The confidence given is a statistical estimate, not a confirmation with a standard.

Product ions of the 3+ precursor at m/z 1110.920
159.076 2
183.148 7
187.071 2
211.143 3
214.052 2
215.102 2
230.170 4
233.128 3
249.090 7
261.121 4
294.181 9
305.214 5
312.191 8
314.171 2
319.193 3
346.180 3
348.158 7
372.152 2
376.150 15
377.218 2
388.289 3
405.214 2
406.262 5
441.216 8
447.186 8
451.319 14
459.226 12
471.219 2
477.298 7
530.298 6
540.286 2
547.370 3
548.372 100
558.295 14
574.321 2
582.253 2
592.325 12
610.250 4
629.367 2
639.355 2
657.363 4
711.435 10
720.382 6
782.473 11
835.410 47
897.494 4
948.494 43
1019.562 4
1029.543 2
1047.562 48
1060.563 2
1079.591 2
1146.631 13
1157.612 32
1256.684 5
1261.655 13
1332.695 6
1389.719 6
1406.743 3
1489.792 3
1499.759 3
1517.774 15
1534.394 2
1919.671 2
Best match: [+304.2071]-TADQDLVVDAGQPLTM[+15.9949]VVPYDAYPK[+304.2071]
Posterior probability: 0.99
Molecular formula: C137[13C]14H238N30[15N]4O47S | Monoisotopic mass: 3329.7350 Da | Intensity explained: 90% | Bonds covered: 20 of 24 | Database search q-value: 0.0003 | Protein: Titin (Ttn, A2ASS6) | Location: 14793-14817 | Species: Mus musculus | Order not fixed by the main ion series: P13-V17
Peaks accounted for: int AD-CO at 159.08 | int PL-CO at 183.15 | int AD at 187.07 | int PL at 211.14 | int VD at 215.10 | int PY-CO at 233.13 | int TM[+15.9949] at 249.09 | int PY at 261.12 | int PLT-H2O at 294.18 | cleaved tag at 305.21 | int PLT at 312.19 | int VVD at 314.17 | int M[+15.9949]VV at 346.18 | int TM[+15.9949]V at 348.16 | int DAGQ at 372.15 | int PYD at 376.15 | b1 at 406.26 | int PYDA at 447.19 | y1 at 451.32 | int PLTM[+15.9949] at 459.23 | b2 at 477.30 | y2 at 548.37 | int PLTM[+15.9949]V at 558.30 | b3 at 592.33 | int PYDAY at 610.25 | int PLTM[+15.9949]VV at 657.36 | y3 at 711.44 | b4 at 720.38 | y4 at 782.47 | b5 at 835.41 | y5 at 897.49 | b6 at 948.49 | a7 at 1019.56 | b7-H2O at 1029.54 | b7 at 1047.56 | y6 at 1060.56 | b8 at 1146.63 | y7 at 1157.61 | y8 at 1256.68 | b9 at 1261.66 | b10 at 1332.70 | b11 at 1389.72 | b12-H2O at 1499.76 | b12 at 1517.77

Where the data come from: Biological source: Mus musculus. Sample details: strain: C57BL/6J; genotype: wild type; mixed in run: ages 6, 15, 24 and 30 months. Proteins were proteolysed with trypsin. Instrument | Orbitrap Fusion Lumos.